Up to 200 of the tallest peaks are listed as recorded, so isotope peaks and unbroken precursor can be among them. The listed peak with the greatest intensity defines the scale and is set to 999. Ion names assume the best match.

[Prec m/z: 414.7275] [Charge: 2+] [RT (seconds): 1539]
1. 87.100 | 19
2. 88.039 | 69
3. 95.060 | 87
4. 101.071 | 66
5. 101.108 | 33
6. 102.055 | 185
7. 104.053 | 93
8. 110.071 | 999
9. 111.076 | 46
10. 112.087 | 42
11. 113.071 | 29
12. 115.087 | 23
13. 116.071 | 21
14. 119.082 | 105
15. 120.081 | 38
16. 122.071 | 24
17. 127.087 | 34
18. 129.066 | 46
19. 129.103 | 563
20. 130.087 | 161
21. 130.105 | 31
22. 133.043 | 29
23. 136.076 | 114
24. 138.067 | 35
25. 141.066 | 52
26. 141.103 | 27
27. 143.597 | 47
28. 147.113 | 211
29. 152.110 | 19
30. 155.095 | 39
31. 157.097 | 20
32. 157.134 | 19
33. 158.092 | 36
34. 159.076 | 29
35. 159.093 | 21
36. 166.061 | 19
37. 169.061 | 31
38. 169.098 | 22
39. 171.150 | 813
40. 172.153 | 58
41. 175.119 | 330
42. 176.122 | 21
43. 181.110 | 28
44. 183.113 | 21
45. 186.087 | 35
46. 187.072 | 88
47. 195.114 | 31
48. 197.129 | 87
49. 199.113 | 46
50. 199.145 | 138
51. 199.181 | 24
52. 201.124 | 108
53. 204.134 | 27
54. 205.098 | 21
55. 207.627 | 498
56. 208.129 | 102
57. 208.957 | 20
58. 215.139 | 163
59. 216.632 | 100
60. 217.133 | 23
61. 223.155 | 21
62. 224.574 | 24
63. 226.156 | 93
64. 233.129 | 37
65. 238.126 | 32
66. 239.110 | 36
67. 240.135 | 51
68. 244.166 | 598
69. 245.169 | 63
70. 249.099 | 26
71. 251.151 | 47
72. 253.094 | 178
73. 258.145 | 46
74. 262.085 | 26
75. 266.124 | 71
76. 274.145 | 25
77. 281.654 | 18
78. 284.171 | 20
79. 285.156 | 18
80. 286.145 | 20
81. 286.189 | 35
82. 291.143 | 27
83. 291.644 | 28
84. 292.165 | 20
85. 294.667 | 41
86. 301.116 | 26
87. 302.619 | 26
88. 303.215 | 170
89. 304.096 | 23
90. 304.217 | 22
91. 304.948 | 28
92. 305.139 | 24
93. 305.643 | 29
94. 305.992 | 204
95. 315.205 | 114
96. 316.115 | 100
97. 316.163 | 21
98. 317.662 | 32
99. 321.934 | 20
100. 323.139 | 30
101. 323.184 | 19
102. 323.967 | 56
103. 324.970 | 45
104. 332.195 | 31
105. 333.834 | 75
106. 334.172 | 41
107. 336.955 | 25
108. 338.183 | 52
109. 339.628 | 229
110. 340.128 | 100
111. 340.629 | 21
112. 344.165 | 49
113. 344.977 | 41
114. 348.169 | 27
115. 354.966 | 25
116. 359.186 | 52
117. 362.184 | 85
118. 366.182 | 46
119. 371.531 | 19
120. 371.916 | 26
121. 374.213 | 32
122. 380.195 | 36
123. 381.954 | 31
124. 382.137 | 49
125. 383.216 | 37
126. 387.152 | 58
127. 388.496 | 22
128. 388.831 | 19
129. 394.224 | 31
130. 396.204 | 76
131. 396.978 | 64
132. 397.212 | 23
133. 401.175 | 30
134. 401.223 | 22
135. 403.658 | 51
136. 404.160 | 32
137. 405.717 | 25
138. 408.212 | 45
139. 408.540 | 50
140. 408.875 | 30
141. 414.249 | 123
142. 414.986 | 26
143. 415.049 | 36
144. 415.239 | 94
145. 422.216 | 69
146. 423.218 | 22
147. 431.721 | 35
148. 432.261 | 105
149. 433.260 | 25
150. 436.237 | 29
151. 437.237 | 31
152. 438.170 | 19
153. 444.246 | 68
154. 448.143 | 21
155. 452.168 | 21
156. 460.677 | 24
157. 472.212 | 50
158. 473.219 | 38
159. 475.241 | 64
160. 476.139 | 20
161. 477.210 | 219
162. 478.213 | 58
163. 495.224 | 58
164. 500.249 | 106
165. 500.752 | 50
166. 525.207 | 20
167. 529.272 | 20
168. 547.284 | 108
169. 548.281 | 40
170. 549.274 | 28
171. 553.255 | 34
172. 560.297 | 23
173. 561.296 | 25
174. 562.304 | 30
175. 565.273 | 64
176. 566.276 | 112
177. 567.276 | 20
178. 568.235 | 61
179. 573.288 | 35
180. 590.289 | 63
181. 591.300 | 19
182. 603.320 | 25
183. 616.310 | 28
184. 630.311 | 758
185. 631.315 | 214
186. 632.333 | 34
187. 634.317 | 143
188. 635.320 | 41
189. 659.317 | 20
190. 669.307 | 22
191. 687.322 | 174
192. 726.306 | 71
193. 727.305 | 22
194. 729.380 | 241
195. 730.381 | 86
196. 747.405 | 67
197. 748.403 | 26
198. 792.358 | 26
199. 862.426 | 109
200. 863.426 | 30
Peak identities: 147.113 (y1 +K), 244.166 (y2 +P), 315.205 (y3 +A), 444.246 (y4 +E), 573.288 (y5 +E), 630.311 (y6 +G), 729.380 (y7 +V), 199.145 (b2 +VV), 129.103 (y1-H2O), 130.087 (y1-NH3), 226.156 (y2-H2O), 171.150 (a2), 316.115 (GEE internal), 387.152 (GEEA internal), 101.108 (immonium K), 102.055 (immonium E), 130.105 (y1-H2O isotope), 172.153 (a2 isotope), 245.169 (y2 isotope), 631.315 (y6 isotope), 730.381 (y7 isotope)
Possible sequences:
1. VVGEEAPK | 0.99
PTMs: none
Elemental formula: C36H61N9O13
Share of listed intensity explained: 31%
Backbone bonds with an ion: 7 of 7
Precursor neutral mass: 827.440 Da
Apparently also in the isolation window: ELHDLSDEKR (3+, m/z 414.54): 175.119 (y1), 303.215 (y2), 380.195 (b3), 432.261 (y3), 495.224 (b4), 547.284 (y4), 634.317 (y5), 747.405 (y6), 862.426 (y7)

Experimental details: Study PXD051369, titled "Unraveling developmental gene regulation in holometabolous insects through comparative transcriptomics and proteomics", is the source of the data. The biological source of the sample is Bombyx mori. Recorded for this sample: material: whole animal; time: pupa, day 3 post-pupation; stage: pupa. Digestion: trypsin. Acquisition details: instrument Orbitrap Exploris 480, fragmentation HCD.